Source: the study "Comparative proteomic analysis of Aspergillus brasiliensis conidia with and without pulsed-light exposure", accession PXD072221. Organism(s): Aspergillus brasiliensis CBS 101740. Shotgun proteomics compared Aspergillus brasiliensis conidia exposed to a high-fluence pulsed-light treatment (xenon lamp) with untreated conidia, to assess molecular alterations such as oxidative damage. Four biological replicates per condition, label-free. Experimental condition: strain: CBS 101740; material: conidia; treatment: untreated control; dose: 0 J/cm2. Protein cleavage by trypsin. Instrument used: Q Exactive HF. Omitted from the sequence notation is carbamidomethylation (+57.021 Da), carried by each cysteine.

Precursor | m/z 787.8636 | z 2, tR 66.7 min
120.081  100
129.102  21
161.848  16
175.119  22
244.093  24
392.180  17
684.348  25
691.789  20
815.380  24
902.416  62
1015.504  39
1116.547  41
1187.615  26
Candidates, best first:
- DGAGSATLSMAYAGFR	90%
Elemental formula: C67H103N19O23S
Mass error: -4.3 ppm
Source protein: malate dehydrogenase (ASPBRDRAFT_67945, A0A1L9UC22)
Position in protein: 221-236
Precursor neutral mass: 1573.713 Da
Order taken from the database: D1-A3, G4-A6, A11-F15
What each peak is: 175.119 y1; 684.348 y6; 815.380 y7; 902.416 y8; 1015.504 y9; 1116.547 y10; 244.093 b3; 120.081 Imm-F